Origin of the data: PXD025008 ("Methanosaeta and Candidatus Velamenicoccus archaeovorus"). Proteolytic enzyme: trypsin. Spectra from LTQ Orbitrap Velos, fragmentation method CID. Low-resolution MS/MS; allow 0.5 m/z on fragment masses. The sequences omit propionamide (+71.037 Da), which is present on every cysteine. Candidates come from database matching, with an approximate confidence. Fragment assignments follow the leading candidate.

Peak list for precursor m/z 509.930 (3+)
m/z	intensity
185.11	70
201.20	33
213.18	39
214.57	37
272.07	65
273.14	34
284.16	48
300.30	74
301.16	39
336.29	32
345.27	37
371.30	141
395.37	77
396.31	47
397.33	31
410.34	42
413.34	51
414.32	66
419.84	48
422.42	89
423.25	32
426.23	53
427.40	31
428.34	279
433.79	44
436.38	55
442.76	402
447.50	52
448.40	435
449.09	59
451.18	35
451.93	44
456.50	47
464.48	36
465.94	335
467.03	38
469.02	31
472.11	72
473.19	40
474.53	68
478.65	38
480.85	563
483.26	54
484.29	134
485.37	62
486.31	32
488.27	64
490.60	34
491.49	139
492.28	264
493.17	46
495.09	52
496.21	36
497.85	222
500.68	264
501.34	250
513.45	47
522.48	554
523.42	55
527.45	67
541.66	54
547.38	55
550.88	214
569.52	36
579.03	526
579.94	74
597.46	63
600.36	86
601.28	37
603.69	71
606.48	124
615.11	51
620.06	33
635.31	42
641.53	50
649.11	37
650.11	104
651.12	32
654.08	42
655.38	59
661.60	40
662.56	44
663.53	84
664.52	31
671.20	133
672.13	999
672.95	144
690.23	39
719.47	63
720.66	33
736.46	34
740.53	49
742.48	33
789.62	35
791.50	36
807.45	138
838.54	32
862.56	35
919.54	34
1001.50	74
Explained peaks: y4 428.34, y5 +V 527.45, y7 +TY 791.50, y10²⁺ +TTY 579.03, b2 +LS 201.20, b8 838.54, b9 +Y 1001.50, b9²⁺ 501.34, b10²⁺ +V 550.88, b9-H2O²⁺ 492.28
Ranking: {"LSNGTTYTYVPGVR": 0.85}
Mods: none; Molecular formula: C68H106N18O22; Backbone bonds with an ion: 6 of 13